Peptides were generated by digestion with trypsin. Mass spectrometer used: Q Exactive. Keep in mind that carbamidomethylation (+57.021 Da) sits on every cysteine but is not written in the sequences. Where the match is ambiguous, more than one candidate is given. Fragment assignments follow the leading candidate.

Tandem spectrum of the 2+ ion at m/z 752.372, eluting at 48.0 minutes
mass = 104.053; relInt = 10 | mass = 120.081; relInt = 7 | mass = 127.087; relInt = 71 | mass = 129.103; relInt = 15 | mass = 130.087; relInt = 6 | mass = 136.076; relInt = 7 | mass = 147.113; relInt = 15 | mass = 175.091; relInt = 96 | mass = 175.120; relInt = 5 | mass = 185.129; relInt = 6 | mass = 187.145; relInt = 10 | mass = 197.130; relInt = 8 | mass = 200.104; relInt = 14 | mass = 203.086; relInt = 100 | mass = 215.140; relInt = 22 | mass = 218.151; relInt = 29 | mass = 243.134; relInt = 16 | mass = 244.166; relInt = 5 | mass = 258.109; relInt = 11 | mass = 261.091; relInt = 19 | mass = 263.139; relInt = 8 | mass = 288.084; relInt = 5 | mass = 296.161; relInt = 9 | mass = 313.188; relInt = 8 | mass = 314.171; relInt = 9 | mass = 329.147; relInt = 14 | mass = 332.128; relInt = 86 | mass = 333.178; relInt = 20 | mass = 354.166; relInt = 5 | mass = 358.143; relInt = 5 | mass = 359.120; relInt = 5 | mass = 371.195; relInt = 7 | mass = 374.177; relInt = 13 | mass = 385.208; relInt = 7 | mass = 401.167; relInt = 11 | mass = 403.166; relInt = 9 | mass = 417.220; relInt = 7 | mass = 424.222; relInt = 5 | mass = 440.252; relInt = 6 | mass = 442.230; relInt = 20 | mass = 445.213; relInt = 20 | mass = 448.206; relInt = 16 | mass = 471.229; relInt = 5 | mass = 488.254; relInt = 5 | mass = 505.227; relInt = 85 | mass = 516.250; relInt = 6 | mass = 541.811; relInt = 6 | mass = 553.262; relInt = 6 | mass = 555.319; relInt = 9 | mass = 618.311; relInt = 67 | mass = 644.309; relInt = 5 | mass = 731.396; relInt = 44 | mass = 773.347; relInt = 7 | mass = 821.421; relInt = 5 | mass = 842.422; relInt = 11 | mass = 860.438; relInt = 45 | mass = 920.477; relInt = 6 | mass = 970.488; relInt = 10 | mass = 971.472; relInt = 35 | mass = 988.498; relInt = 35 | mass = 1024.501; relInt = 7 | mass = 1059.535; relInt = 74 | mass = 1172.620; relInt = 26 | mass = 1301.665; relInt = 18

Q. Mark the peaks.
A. 147.11 is y1 | 218.15 is y2 | 333.18 is y3 | 448.21 is y4 | 505.23 is y5 | 618.31 is y6 | 731.40 is y7 | 860.44 is y8 | 988.50 is y9 | 1059.54 is y10 | 1172.62 is y11 | 1301.67 is y12 | 203.09 is b2 | 332.13 is b3 | 445.21 is b4 | 516.25 is b5 | 644.31 is b6 | 773.35 is b7 | 129.10 is y1-H2O | 130.09 is y1-NH3 | 842.42 is y8-H2O | 970.49 is y9-H2O | 971.47 is y9-NH3 | 175.09 is a2 | 417.22 is a4 | 488.25 is a5 | 185.13 is LA internal | 200.10 is AQ internal | 215.14 is EL-CO internal | 243.13 is EL internal | 258.11 is QE internal | 261.09 is ME internal | 288.08 is GDD internal | 296.16 is ELA-H2O internal | 313.19 is LAQ internal | 314.17 is ELA internal | 329.15 is AQE internal | 359.12 is GDDA internal | 371.20 is QEI internal | 374.18 is MEL internal | 401.17 is IGDD internal | 442.23 is ELAQ internal | 104.05 is imm M

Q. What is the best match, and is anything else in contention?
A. AMELAQEIIGDDAK
Match probability: 0.99
Close rivals: -